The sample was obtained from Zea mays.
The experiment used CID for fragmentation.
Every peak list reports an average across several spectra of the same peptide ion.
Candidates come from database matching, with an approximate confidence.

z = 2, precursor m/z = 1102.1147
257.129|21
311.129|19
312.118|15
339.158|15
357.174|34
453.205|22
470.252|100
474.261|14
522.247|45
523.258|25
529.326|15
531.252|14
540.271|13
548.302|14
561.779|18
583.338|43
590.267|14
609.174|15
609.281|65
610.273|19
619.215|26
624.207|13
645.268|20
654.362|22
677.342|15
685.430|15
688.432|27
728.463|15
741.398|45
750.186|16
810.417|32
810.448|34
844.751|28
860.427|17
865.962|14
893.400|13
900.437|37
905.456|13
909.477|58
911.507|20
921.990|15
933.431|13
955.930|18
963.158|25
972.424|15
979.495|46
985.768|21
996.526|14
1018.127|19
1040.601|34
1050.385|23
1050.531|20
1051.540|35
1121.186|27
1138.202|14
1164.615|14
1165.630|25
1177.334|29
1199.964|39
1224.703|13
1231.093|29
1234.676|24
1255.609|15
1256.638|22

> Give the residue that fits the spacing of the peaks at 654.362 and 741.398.
The gap comes to 87.036. The residue that fits is serine (S), residue mass 87.032.

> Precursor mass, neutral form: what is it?
Neutral mass = 2 × (m/z − 1.00728) = 2202.215 Da.

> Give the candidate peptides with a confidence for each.
DLQLIASSVLLAALSVSPYDK
Assignment confidence: 0.99

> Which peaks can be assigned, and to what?
y4	522.247
y5	609.281
y9	979.495
y10	1050.531
b3	357.174
b4	470.252
b5	583.338
b6	654.362
b7	741.398
b10	1040.601
b12	1224.703
b3-18	339.158
b8-18	810.417
b9-18	909.477
y4 iso1	523.258